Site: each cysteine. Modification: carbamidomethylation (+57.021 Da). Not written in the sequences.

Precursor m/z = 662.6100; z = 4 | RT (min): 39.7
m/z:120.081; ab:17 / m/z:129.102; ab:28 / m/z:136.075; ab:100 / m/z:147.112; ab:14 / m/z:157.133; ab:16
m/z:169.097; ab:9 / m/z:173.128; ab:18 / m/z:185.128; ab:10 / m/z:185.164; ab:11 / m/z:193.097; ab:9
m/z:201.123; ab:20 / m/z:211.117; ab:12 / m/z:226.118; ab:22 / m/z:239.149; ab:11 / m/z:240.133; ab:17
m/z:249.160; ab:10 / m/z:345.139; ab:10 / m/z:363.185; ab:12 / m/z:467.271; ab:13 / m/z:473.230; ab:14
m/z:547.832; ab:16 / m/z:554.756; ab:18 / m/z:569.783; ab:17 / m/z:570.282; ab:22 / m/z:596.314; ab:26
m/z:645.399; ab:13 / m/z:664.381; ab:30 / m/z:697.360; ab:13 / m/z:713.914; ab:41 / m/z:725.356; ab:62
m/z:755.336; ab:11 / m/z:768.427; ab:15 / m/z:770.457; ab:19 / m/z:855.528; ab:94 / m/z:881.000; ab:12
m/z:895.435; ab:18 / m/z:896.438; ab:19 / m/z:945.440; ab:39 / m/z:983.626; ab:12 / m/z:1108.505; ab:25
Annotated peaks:
147.112	y1 +K
855.528	y9
983.626	y10 +K
664.381	y13²⁺ +TDQ
713.914	y14²⁺ +V
770.457	y15²⁺ +I
467.271	b5
596.314	b6 +E
725.356	b7 +E
363.185	b7²⁺
945.440	b9 +YG
1108.505	b10 +Y
554.756	b10²⁺
697.360	b19³⁺
129.102	y1-H2O
547.832	y11-NH3²⁺
211.117	b2-NH3
157.133	internal LA-CO
169.097	internal PA
173.128	internal VT-CO
185.128	internal LA
201.123	internal VT
240.133	internal PAA
345.139	internal TDQ
136.075	immonium Y
Leading candidate: ARPAAEEYGYIVTDQKPLSLAAGVK
Conf.: 0.90
Mods: none | Theoretical neutral mass: 2646.4017 Da | Intensity explained: 75% | Protein match: Receptor-type tyrosine-protein phosphatase-like N (PTPRN, Q16849) | Species: Homo sapiens | Observed mass: 2646.411 Da | Order not shown by the fragments: A1-A5, Y8-G9, T13-Q15, P17-S19, L20-V24

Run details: The sample was prepared from Homo sapiens. The technique used to fragment the peptides was HCD.